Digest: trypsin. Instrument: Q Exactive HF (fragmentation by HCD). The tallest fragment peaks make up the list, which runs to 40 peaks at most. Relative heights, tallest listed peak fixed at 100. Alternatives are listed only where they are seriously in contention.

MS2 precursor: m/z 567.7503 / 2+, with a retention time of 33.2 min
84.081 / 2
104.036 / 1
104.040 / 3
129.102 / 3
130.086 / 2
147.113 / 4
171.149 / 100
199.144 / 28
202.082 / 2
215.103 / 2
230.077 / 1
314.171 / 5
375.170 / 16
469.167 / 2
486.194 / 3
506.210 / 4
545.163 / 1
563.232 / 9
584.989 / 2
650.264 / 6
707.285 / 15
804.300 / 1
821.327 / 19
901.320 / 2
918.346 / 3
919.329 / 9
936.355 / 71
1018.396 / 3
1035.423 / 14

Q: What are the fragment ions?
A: 84.08 = immonium K-NH3 | 129.10 = y(1)-H2O | 130.09 = y(1)-NH3 | 147.11 = y(1) | 171.15 = a(2) | 199.14 = b(2) | 202.08 = int GSG | 215.10 = int VD | 230.08 = int DN | 314.17 = b(3) | 375.17 = y(2) | 506.21 = y(3) | 563.23 = y(4) | 650.26 = y(5) | 707.29 = y(6) | 804.30 = y(7)-NH3 | 821.33 = y(7) | 918.35 = y(8)-H2O | 919.33 = y(8)-NH3 | 936.36 = y(8) | 1018.40 = y(9)-NH3 | 1035.42 = y(9)

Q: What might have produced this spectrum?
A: VVDNGSGMC[+125.0477]K
Estimated confidence: 99%

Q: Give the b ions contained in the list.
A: b2 and b3.

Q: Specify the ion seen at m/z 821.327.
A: That's y(7) at m/z 821.327, in other words the last 7 residues (NGSGMCK), charge 1+.